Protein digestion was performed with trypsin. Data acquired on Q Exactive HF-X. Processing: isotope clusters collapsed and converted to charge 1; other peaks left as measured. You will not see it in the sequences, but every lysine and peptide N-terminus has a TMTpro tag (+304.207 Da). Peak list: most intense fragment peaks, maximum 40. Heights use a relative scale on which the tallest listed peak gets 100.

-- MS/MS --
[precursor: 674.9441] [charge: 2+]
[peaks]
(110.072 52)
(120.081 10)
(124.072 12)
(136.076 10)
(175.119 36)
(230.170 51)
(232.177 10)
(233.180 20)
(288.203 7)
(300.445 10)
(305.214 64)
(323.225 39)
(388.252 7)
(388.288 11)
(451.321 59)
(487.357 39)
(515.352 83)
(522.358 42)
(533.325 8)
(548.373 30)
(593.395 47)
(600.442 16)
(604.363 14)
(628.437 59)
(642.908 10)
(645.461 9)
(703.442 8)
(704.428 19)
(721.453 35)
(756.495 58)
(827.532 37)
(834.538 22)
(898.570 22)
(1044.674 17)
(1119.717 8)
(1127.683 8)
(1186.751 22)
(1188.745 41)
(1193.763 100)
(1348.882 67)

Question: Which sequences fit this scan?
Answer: PLLQAAK (high, 95%)

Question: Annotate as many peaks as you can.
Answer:
ion	m/z
whole tag	305.214
y1	451.321
a2	487.357
b2	515.352
y2	522.358
y3	593.395
a3	600.442
b3	628.437
y4-H2O	703.442
y4-NH3	704.428
y4	721.453
b4	756.495
b5	827.532
y5	834.538
b6	898.570
parent	1348.882

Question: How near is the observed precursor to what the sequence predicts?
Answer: We calculate m/z 674.9440, so the error is +0.1 ppm.

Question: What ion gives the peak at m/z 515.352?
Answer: It is b2 at m/z 515.352: the first 2 residues (PL), charge 1+.

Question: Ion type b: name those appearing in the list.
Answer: b2, b3, b4, b5 and b6.

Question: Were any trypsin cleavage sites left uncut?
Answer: No, none.